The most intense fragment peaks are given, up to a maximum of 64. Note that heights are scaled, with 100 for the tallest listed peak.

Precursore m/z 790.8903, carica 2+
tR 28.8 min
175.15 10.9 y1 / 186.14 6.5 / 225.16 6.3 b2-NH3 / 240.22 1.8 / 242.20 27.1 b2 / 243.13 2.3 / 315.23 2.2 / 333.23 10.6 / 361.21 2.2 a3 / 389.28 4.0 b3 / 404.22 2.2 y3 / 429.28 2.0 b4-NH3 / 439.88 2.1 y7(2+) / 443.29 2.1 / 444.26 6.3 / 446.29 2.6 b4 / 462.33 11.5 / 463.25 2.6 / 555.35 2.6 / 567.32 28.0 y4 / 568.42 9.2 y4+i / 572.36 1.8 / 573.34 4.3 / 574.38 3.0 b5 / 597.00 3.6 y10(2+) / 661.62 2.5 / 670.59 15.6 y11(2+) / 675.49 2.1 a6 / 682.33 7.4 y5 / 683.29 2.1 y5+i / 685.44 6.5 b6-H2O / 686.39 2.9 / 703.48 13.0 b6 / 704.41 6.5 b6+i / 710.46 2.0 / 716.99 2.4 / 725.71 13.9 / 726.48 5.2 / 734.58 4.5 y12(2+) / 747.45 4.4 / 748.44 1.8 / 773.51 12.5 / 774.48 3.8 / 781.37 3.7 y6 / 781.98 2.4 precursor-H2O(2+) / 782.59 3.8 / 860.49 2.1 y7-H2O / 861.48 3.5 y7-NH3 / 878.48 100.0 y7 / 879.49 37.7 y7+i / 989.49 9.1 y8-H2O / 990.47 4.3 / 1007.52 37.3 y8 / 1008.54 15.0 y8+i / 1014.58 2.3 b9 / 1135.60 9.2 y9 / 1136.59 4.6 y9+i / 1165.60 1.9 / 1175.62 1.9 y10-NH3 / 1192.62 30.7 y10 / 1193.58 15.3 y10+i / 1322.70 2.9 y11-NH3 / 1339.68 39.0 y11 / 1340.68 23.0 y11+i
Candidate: LQFGKEPVDYNDR
Match probability: 0.99
Formula: C70H105N19O23; Calculated monoisotopic mass: 1579.7631 Da; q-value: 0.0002; Residues the ladder does not order: N11-D12

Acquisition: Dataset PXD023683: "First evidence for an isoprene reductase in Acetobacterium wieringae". Conditions of this sample: organism: enrichment culture (Acetobacterium wieringae and Comamonas sp.); material: cells; medium: H2/bicarbonate minimal medium; treatment: no isoprene; time: 10 days. Protease used: trypsin. Mass spectrometer: Orbitrap Fusion Lumos. Fragmentation method: HCD. Fragments were measured at unit resolution, so match them within 0.5 m/z.